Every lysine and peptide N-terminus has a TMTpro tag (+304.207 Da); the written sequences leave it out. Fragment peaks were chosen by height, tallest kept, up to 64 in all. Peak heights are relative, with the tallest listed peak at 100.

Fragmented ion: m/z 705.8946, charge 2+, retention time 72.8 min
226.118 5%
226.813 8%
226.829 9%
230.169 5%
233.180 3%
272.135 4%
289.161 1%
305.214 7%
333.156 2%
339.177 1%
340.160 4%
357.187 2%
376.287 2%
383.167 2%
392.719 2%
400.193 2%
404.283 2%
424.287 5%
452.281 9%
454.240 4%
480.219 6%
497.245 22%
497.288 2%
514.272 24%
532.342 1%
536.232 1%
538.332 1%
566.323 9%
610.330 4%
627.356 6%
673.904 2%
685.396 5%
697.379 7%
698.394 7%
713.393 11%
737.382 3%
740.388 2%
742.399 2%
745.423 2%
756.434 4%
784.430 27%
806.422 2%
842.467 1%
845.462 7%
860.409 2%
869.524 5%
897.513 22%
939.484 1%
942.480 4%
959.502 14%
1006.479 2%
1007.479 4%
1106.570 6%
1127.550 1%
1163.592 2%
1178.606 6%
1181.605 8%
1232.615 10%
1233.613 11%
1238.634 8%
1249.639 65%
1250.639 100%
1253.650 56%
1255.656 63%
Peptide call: FNFALPQNR
Certainty: 0.99
Modified residues: only the fixed ones
Formula: C59[13C]7H100N16[15N]2O16
Intensity explained: 33%
Cleavages seen: 6 of 8
From protein: Putative type 4 fimbrial biogenesis protein PilM (pilM, Q6MMP1)
Observed mass: 1409.775 Da
Order not fixed by the main ion series: P6-Q7, N8-R9
Peak labels: {"272.135": "y2-NH3+", "289.161": "y2+", "305.214": "cleaved tag", "333.156": "internal NFA", "340.160": "internal PQN", "400.193": "y3-NH3+", "424.287": "a1+", "452.281": "b1+", "497.245": "y4-NH3+", "514.272": "y4+", "538.332": "a2+", "566.323": "b2+", "610.330": "y5-NH3+", "627.356": "y5+", "685.396": "a3+", "697.379": "precursor-NH3++", "698.394": "y6+", "713.393": "b3+", "756.434": "a4+", "784.430": "b4+", "845.462": "y7+", "897.513": "b5+", "942.480": "y8-NH3+", "959.502": "y8+"}

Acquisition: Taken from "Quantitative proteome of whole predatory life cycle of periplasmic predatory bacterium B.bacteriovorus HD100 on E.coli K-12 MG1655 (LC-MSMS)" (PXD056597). The sample analysed here came from Bdellovibrio bacteriovorus HD100. Sample conditions: strain: HD100 and K-12 MG1655; material: cell pellet; genotype: wild type; medium: Ca/HEPES buffer. Digestion: trypsin. The spectra were recorded on Orbitrap Fusion Lumos.